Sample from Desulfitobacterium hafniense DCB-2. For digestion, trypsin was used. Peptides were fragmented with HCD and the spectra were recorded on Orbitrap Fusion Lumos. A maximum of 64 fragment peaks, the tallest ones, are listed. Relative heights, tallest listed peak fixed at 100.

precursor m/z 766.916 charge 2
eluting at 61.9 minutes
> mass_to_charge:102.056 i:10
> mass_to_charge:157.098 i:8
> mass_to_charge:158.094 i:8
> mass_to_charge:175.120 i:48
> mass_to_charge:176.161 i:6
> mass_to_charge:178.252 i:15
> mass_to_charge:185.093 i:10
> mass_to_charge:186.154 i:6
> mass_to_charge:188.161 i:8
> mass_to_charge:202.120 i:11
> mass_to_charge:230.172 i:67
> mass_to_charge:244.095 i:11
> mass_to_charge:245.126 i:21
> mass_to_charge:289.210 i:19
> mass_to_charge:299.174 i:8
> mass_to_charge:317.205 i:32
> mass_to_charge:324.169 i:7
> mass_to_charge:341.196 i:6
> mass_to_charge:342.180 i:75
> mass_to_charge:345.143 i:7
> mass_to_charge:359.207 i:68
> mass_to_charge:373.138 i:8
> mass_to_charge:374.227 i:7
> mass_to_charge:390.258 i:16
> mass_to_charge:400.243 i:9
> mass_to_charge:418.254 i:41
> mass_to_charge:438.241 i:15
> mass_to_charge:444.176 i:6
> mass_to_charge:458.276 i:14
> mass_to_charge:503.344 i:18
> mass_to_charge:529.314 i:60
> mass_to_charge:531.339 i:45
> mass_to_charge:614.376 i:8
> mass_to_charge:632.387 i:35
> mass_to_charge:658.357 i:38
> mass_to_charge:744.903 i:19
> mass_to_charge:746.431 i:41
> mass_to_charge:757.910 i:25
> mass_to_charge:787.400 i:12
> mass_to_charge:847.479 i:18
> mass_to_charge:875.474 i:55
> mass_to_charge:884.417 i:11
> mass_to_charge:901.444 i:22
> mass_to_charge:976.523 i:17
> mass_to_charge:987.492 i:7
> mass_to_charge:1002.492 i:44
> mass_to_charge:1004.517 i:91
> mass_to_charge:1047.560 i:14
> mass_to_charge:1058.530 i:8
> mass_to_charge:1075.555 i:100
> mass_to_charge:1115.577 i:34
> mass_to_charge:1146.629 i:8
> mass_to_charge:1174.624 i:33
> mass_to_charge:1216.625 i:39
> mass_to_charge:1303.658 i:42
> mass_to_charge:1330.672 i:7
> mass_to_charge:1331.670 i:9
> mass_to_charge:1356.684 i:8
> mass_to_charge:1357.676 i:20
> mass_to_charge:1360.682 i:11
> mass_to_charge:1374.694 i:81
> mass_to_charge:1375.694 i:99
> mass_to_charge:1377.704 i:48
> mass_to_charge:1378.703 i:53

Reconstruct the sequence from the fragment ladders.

Charge 2+ and m/z 766.916 put the neutral mass of the precursor at 1531.817 Da.

y series, reading in from the C-terminus, initial value water plus a proton (19.018):
y1 175.120: +156.102 = R
y3 359.207: +184.087 = a mass that would fit P + S
y4 458.276: +99.069 = V
y5 529.314: +71.038 = A
y6 658.357: +129.043 = E
y7 787.400: +129.043 = E
y8 901.444: +114.044 = N
y9 1002.492: +101.048 = T
y10 1115.577: +113.085 = L/I
y11 1216.625: +101.048 = T
Whole peptide (MH+) minus the last y ion: 316.20 = S with the terminal +229.16

Reading the b ions from the N-terminus, with a proton (1.007) as the start:
b1 317.205: +316.198 = S with the terminal +229.16
b2 418.254: +101.049 = T
b3 531.339: +113.085 = L/I
b4 632.387: +101.048 = T
b5 746.431: +114.044 = N
b6 875.474: +129.043 = E
b7 1004.517: +129.043 = E
b8 1075.555: +71.038 = A
b9 1174.624: +99.069 = V
(MH+ - H2O) less the final b ion: 340.19 = an unresolved gap

Sequence with mass gaps: (tmt)-STLTNEEAV<gap 184.087>R. I and L are not distinguished.

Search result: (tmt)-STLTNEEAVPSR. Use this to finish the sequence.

The gap of 184.087 is PS, calculated 184.085.
Peptide mass: 1531.804 Da (calculated).

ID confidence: 99%
Peak labels: 175.120: y1+ +R | 359.207: y3+ +PS | 458.276: y4+ +V | 529.314: y5+ +A | 658.357: y6+ +E | 787.400: y7+ +E | 901.444: y8+ +N | 1002.492: y9+ +T | 1115.577: y10+ +L | 1216.625: y11+ +T | 317.205: b1+ +(tmt)-S | 418.254: b2+ +T | 531.339: b3+ +L | 632.387: b4+ +T | 746.431: b5+ +N | 875.474: b6+ +E | 1004.517: b7+ +E | 1075.555: b8+ +A | 1174.624: b9+ +V | 158.094: y1-NH3+ | 245.126: y2-NH3+ | 341.196: y3-H2O+ | 342.180: y3-NH3+ | 884.417: y8-NH3+ | 400.243: b2-H2O+ | 614.376: b4-H2O+ | 987.492: b7-NH3+ | 1058.530: b8-NH3+ | 289.210: a1+ | 390.258: a2+ | 503.344: a3+ | 847.479: a6+ | 976.523: a7+ | 1047.560: a8+ | 1146.629: a9+ | 757.910: prec-H2O++ | 157.098: internal PS-CO | 185.093: internal PS | 244.095: internal NE | 345.143: internal TNE | 373.138: internal NEE | 444.176: internal NEEA | 102.056: immonium E | 230.172: cleaved tag